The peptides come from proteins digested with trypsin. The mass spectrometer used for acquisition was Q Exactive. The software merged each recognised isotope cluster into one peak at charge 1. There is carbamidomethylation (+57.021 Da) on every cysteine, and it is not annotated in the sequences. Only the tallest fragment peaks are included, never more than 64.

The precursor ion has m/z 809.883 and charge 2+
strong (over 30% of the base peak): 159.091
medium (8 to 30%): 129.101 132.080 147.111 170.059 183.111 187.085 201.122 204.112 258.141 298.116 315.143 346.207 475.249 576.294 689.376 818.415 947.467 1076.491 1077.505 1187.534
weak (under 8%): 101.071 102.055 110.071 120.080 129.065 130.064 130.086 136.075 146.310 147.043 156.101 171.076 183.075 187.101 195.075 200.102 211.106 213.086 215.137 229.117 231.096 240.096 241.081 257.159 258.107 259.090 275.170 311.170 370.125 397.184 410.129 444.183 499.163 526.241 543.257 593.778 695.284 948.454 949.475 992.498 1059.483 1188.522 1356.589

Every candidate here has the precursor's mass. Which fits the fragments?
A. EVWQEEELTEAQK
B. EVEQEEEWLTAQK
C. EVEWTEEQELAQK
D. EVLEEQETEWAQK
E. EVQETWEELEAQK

A, that is, EVWQEEELTEAQK. How many b and y ions does each candidate match? 11 for A, 4 for B, 4 for C, 4 for D and 5 for E.

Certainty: confident
Annotated peaks:
y_1 147.111
y_2 275.170
y_3 346.207
y_4 475.249
y_5 576.294
y_6 689.376
y_7 818.415
y_8 947.467
y_9 1076.491
b_2 229.117
b_4 543.257
y_1-H2O 129.101
y_1-NH3 130.086
y_2-H2O 257.159
y_2-NH3 258.141
y_9-NH3 1059.483
y_10-NH3 1187.534
y_10-H2O²⁺ 593.778
b_2-H2O 211.106
b_3-H2O 397.184
a_1 102.055
a_2 201.122
int AQ 200.102
int TE-H2O 213.086
int LT 215.137
int TE 231.096
int QE-H2O 240.096
int EE-H2O 241.081
int QE 258.107
int EE 259.090
int WQ 315.143
int WQE 444.183
Imm-Q 101.071
Imm-W 159.091